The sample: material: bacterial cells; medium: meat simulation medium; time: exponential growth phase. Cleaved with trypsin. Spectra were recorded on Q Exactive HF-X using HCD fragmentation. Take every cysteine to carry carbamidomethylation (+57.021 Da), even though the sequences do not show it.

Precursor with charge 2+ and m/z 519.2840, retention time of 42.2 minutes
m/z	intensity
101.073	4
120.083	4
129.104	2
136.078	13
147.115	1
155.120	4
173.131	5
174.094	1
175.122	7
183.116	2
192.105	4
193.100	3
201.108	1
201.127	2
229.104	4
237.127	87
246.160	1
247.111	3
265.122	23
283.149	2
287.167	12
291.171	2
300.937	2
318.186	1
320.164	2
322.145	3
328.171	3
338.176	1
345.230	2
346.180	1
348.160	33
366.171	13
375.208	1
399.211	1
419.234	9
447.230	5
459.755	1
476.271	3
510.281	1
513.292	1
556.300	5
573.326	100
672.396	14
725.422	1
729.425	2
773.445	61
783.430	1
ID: TYTVPMVAR, confident, 99%
PTMs: none
Elemental formula: C46H76N12O13S
Theoretical neutral mass: 1036.5376 Da
Intensity explained: 89%
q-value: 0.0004
Peaks accounted for: 136.078 imm(Y), 173.131 int. TV-CO, 175.122 y1+, 183.116 int. TV-H2O, 201.108 int. PM-CO, 201.127 int. TV, 229.104 int. PM, 237.127 a2+, 246.160 y2+, 247.111 b2-H2O+, 265.122 b2+, 287.167 y5++, 328.171 int. VPM, 338.176 a3+, 345.230 y3+, 348.160 b3-H2O+, 366.171 b3+, 399.211 int. PMVA, 447.230 b4-H2O+, 459.755 y8-H2O++, 476.271 y4+, 510.281 p-H2O++, 556.300 y5-NH3+, 573.326 y5+, 672.396 y6+, 773.445 y7+